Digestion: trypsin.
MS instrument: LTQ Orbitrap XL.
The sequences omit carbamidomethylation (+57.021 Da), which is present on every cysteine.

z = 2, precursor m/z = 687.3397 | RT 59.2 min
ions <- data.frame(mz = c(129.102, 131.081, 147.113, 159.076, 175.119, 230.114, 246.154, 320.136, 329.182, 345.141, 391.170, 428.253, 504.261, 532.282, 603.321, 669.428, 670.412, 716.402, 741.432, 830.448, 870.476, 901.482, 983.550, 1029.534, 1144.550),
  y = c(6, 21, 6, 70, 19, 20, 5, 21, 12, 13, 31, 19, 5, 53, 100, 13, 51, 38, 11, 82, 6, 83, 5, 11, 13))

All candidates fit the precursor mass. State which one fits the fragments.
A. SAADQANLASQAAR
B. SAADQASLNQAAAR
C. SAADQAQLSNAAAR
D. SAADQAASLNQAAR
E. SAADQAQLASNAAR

A, i.e. SAADQANLASQAAR.

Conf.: high, 99%
Peak assignments:
131.081  a2+
159.076  b2+
175.119  y1+
230.114  b3+
246.154  y2+
345.141  b4+
532.282  y5+
603.321  y6+
716.402  y7+
830.448  y8+
901.482  y9+
1029.534  y10+
1144.550  y11+